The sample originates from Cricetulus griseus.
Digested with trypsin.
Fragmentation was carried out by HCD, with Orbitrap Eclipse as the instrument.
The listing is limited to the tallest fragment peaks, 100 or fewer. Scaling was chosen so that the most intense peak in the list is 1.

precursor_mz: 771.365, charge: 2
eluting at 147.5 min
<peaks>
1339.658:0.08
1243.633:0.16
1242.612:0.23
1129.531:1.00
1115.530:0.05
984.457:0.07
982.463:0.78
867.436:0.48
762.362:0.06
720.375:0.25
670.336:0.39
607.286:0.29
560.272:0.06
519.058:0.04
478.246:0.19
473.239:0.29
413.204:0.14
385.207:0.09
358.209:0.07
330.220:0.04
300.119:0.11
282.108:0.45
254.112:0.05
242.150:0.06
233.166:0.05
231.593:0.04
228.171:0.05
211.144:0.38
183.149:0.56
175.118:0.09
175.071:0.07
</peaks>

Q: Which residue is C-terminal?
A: R, that is, arginine.

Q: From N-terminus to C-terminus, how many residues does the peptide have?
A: Its length is 13 residues.

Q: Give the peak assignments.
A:
175.071,a2+
175.118,y1+
183.149,internal PL-CO
211.144,internal PL
282.108,b3-H2O+
300.119,b3+
358.209,internal PLF
385.207,a4+
413.204,b4+
473.239,internal PLFD
478.246,y4+
560.272,b5+
607.286,y5+
670.336,y11++
720.375,y6+
762.362,precursor-H2O++
867.436,y7+
982.463,y8+
1129.531,y9+
1242.612,y10+
1339.658,y11+

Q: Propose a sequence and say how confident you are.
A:
* DSPLFDFIESCLR [secure, 99%]

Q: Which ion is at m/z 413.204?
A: m/z 413.204 corresponds to b4+, i.e. the first 4 residues (DSPL), charge 1+.

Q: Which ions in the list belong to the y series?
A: y1, y4, y5, y6, y7, y8, y9, y10 and y11.

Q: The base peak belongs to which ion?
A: Peak m/z 1129.531 -> y9+: the last 9 residues (FDFIESCLR), charge 1+.

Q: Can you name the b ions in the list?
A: b3, b4 and b5.